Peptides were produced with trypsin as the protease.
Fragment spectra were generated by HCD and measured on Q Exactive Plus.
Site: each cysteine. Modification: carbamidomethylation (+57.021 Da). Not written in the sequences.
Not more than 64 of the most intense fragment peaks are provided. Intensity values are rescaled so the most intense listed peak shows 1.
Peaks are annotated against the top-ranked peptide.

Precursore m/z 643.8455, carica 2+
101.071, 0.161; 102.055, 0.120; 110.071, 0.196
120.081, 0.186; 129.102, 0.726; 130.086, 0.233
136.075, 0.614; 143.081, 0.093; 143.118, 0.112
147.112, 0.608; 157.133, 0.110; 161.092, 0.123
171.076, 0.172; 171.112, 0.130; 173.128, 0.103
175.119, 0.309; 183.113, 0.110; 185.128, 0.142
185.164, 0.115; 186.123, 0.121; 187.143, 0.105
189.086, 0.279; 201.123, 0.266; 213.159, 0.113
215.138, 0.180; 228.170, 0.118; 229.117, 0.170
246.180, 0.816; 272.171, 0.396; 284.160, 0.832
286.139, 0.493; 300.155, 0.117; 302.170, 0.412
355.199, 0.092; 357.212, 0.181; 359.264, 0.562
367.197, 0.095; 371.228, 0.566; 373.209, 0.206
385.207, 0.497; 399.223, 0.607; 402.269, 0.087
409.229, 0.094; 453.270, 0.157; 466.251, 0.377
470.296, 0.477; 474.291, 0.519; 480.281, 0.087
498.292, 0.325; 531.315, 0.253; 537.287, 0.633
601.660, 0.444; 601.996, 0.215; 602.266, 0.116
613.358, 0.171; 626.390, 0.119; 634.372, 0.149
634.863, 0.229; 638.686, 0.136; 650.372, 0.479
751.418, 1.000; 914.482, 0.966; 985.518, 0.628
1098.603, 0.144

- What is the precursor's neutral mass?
  The value is 1285.676 Da, the product of (m/z − 1.00728) and 2.

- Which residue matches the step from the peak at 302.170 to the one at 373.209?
  The residue mass of alanine (A) is 71.037, which matches the gap of 71.039.

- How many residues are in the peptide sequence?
  12 residues.

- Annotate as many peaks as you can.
  175.119 is y1 +R, 272.171 is y2 +P, 409.229 is y3 +H, 466.251 is y4 +G, 537.287 is y5 +A, 650.372 is y6 +L, 751.418 is y7 +T, 914.482 is y8 +Y, 985.518 is y9 +A, 1098.603 is y10 +L, 189.086 is b2 +ST, 302.170 is b3 +L, 373.209 is b4 +A, 171.076 is b2-H2O, 284.160 is b3-H2O, 355.199 is b4-H2O, 161.092 is a2, 157.133 is internal LA-CO, 185.128 is internal LA, 187.143 is internal TL-CO, 215.138 is internal TL, 110.071 is immonium H, 136.075 is immonium Y

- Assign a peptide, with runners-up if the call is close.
  STLAYTLAGHPR 99%

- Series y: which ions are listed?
  y1, y2, y3, y4, y5, y6, y7, y8, y9 and y10.